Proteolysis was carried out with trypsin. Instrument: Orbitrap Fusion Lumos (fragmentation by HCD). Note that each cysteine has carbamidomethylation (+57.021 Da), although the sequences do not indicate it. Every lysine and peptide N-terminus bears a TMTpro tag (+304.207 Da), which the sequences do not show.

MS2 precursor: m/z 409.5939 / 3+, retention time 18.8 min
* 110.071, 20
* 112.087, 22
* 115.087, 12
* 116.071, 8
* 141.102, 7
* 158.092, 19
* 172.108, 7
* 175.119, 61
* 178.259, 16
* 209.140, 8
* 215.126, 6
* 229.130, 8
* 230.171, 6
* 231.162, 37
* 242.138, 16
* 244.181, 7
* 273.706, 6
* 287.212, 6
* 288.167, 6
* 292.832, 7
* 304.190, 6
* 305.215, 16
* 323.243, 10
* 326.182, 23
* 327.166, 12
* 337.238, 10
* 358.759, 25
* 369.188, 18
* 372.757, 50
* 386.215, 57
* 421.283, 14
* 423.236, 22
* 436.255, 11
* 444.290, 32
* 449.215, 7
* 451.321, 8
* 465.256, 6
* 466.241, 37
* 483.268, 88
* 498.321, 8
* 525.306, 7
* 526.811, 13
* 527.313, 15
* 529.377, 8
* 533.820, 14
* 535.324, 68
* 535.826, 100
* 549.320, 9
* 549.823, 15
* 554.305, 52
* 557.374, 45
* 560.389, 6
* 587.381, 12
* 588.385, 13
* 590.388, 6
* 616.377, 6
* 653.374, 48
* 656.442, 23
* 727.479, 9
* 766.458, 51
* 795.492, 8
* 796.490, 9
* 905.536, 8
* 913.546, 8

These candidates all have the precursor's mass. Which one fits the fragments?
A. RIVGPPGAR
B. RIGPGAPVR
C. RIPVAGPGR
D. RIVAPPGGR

Candidate D, RIVAPPGGR.

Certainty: 99%
Peak labels: 483.268 is y5, 175.119 is y1, 386.215 is y4, 554.305 is y6, 766.458 is y8, 372.757 is b4²⁺, 653.374 is y7, 557.374 is b2-NH3, 231.162 is b1²⁺, 466.241 is y5-NH3, 656.442 is b3-NH3, 112.087 is immonium R-NH3, 158.092 is y1-NH3, 369.188 is y4-NH3, 242.138 is y5²⁺, 305.215 is intact tag, 421.283 is b5²⁺, 337.238 is b3²⁺, 727.479 is b4-NH3, 498.321 is b7²⁺